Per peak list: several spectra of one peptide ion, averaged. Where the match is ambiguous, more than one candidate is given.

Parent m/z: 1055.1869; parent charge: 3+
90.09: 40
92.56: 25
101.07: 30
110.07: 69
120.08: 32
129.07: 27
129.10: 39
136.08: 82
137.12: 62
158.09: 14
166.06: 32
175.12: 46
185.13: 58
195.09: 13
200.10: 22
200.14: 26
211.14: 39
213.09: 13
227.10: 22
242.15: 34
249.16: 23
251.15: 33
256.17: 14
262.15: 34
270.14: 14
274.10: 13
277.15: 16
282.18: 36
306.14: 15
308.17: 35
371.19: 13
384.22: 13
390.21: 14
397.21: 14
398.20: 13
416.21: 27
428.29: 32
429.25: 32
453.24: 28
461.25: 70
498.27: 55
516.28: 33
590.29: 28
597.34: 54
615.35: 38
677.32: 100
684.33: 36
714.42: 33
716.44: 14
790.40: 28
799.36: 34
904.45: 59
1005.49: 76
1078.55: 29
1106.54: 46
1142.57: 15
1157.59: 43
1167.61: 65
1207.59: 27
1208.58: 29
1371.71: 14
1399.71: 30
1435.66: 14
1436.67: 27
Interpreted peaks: [(175.12, "y1+ +R"), (262.15, "y2+ +S"), (390.21, "y3+ +Q"), (461.25, "y4+ +A"), (590.29, "y5+ +E"), (677.32, "y6+ +S"), (790.40, "y7+ +L"), (904.45, "y8+ +N"), (1005.49, "y9+ +T"), (1106.54, "y10+ +T"), (1207.59, "y11+ +T"), (1436.67, "y13+ +N[+0.9840]N"), (416.21, "b5+"), (1142.57, "b11+"), (1399.71, "b14+ +SAV"), (158.09, "y1-NH3+"), (270.14, "b3-H2O+"), (398.20, "b5-H2O+"), (1371.71, "a14+"), (242.15, "internal LGA"), (274.10, "internal DSA"), (101.07, "immonium Q"), (1208.58, "y11+ isotope")]
Proposed peptide: SSLGAVQN[+0.9840]RLDSAVTNLN[+0.9840]NTTTNLSEAQSR
How sure: 0.40
Could also be: SSLGAVQN[+0.9840]RLDSAVTNLNN[+0.9840]TTTNLSEAQSR - 0.30; SSLGAVQN[+0.9840]RLDSAVTN[+0.9840]LNNTTTNLSEAQSR - 0.30
Source protein: Flagellin (fliC, P04949)

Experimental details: Sampled organism(s): Escherichia coli. MS/MS fragmentation: HCD.